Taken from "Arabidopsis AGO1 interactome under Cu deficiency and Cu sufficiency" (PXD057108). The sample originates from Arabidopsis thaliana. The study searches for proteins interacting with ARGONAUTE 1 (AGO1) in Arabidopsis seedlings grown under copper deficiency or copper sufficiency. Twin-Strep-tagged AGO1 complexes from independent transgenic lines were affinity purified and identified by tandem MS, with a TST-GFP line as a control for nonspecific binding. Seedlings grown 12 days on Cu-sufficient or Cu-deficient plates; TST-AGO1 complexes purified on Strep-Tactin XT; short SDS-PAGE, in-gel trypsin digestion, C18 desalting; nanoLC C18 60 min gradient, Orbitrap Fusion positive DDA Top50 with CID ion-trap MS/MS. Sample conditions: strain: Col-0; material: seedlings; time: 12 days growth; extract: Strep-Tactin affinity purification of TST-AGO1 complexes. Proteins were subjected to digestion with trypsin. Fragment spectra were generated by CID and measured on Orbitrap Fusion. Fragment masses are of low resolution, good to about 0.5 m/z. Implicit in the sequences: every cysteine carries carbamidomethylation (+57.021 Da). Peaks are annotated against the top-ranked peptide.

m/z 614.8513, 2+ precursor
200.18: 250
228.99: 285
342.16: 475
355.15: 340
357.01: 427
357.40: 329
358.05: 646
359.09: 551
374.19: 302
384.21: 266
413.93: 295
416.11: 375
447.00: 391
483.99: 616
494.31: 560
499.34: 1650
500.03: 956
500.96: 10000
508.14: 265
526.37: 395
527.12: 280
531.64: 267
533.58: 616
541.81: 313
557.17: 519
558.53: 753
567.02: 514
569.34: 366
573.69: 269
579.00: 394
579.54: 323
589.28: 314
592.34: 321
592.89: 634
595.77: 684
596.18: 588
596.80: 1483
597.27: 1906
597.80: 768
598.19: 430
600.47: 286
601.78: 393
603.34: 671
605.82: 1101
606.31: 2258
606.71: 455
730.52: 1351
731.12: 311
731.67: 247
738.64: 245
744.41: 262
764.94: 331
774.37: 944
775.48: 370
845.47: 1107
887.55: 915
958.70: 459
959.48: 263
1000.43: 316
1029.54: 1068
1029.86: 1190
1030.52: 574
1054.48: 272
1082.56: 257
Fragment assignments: y7 (730.52); y8 (845.47); y9 (958.70); y10 (1029.86); b2 (200.18); b4 (384.21); b5 (499.34); b11 (1082.56); precursor-H2O^2 (605.82)
Best match: AKAIDNAEGLVK
Chance of being right: 0.99
PTMs: none | Precursor error: +4.7 ppm | Intensity explained: 16% | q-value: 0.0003